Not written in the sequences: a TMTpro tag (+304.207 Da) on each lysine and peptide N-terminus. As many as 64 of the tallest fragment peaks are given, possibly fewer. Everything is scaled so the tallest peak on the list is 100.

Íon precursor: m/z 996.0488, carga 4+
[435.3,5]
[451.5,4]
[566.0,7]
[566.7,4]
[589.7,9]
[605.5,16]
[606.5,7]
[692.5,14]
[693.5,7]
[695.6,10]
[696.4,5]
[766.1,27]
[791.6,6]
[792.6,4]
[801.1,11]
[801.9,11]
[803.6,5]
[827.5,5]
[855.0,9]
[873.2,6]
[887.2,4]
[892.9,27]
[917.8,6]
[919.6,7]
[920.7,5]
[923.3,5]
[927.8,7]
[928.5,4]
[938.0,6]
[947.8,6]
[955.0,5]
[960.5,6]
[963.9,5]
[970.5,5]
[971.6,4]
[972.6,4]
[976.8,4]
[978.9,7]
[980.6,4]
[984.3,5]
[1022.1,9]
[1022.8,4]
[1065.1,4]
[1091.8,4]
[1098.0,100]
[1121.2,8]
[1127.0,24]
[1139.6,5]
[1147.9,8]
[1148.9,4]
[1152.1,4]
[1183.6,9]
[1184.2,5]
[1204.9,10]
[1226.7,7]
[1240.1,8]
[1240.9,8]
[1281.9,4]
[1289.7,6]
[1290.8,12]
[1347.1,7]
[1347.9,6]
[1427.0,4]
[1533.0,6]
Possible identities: {"LKDPDPDPNPGVINNVLATIGELAQVSGLEMR": 0.90}
Modifications: only the fixed ones
Calculated monoisotopic mass: 3980.1538 Da
Precursor error: +3.1 ppm
Cleavages seen: 14 of 31
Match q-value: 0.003
From protein: Serine/threonine-protein kinase mTOR (MTOR, P42345)
Observed mass: 3980.166 Da
Residues the ladder does not order: L1-D5, P6-D7, P8-N9, P10-V12, L17-A18, T19-I20, G21-A24, G28-L29, E30-R32
Annotation: {"b15++": 1098.0, "y5": 605.5, "y6": 692.5, "b9++": 801.1, "b7++": 695.6, "b5++": 589.7, "b18++": 1240.1, "b16++": 1147.9, "y8": 919.6, "b20++": 1347.1, "y6 13C": 693.5, "y5 13C": 606.5, "b12++": 927.8, "y7": 791.6, "y12": 1289.7, "b3-H2O": 947.8, "y8 13C": 920.7, "b13++": 984.3, "y3": 435.3, "y7 13C": 792.6}

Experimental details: The specimen is from Homo sapiens. HEK293T cells were subjected to Torin1 treatment or withdrawal of single amino acids, and newly synthesized proteins were labelled with azidohomoalanine, enriched on streptavidin and quantified by TMTpro 16plex. Conditions of this sample: strain: HEK293T; material: cultured cells; extract: AHA-labelled newly synthesized proteins, streptavidin enrichment. Enzymatic digestion was performed using trypsin. The fragmentation method was CID, and the measurements were made on Orbitrap Fusion Lumos. Fragment m/z values are accurate only to about 0.5.